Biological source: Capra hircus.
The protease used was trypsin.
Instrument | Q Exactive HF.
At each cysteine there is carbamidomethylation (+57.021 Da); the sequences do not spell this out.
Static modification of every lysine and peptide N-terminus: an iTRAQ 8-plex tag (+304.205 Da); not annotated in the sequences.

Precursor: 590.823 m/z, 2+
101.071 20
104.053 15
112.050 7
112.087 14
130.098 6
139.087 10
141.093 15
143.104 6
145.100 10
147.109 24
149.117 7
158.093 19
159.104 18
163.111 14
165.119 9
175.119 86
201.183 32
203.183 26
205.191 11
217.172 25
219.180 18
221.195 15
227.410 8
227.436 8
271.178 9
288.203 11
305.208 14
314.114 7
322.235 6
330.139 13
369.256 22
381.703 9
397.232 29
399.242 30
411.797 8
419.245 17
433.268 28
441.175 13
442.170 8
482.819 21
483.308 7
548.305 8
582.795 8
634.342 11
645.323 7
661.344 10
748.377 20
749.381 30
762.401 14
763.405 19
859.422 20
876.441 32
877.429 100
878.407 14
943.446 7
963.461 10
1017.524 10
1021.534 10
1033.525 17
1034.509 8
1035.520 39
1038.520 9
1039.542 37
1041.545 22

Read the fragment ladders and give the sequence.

The precursor at m/z 590.823 with charge 2+ has a neutral mass of 1179.631 Da.

From a start of water plus a proton (19.018), the y ions read from the C-terminal end:
y1 175.119: +156.101 = R
y2 288.203: +113.084 = L/I
y3 419.245: +131.042 = M
y5 661.344: +242.099 = a gap that fits N + Q (order open)
y6 748.377: +87.033 = S
Going from the last y ion to the whole peptide (MH+): 432.26 = Q with the terminal +304.21

b series from the N-terminal end, starting value H+ (1.007):
b1 433.268: +432.261 = Q with the terminal +304.21
b3 634.342: +201.074 = a gap that fits N + S (order open)
b4 762.401: +128.059 = Q
The last b ion falls 400.23 short of MH+ minus water, which corresponds to residues not identified by this step

Across the two ladders, b 634.342 to the complement of y 661.344: 114.04 = N

The matching peptide is QSNQMLR; 1179.634 Da is its calculated mass. The masses do not tell L from I, so that choice is not read from the ladders.

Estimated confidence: high, 98%
Annotated peaks: 175.12: y1 | 288.20: y2 | 419.25: y3 | 661.34: y5 | 748.38: y6 | 433.27: b1 | 634.34: b3 | 762.40: b4 | 158.09: y1-NH3 | 271.18: y2-NH3 | 330.14: SNQ internal | 101.07: immonium Q | 104.05: immonium M | 112.09: immonium R-NH3